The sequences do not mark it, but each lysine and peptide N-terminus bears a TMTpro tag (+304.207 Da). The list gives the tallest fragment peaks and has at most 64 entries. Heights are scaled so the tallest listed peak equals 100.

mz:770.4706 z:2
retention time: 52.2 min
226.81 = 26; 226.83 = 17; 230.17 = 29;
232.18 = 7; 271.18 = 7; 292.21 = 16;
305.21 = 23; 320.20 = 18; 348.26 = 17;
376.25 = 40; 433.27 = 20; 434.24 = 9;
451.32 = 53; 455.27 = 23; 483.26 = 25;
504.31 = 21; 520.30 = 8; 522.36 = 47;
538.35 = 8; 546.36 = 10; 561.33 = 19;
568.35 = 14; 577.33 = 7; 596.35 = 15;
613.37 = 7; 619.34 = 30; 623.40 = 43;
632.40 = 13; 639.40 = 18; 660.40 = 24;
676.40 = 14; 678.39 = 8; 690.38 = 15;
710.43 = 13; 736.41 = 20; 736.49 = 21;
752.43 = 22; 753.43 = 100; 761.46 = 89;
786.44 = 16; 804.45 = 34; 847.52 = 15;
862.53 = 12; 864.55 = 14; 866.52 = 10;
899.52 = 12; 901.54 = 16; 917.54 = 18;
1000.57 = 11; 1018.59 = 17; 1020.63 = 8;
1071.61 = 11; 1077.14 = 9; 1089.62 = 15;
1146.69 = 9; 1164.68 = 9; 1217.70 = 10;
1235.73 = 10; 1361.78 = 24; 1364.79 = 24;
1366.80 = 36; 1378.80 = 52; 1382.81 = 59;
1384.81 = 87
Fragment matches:
451.32 → y1
538.35 → y2
639.40 → y3
866.52 → y5
433.27 → b1
546.36 → b2
901.54 → b5
1089.62 → b7
1071.61 → b7-18
761.46 → precursor-18^2+
305.21 → cleaved tag
Candidate: QIQNITSK (prob. 98%)
Modified residues: only the fixed ones; Theoretical neutral mass: 1538.9277 Da; Error: -0.7 ppm; Matched intensity: 19%; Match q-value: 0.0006; Precursor neutral mass: 1538.927 Da; Residues whose order the peaks leave open: N4-I5

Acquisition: Peptides were produced with trypsin as the protease. Instrument used: Orbitrap Fusion Lumos.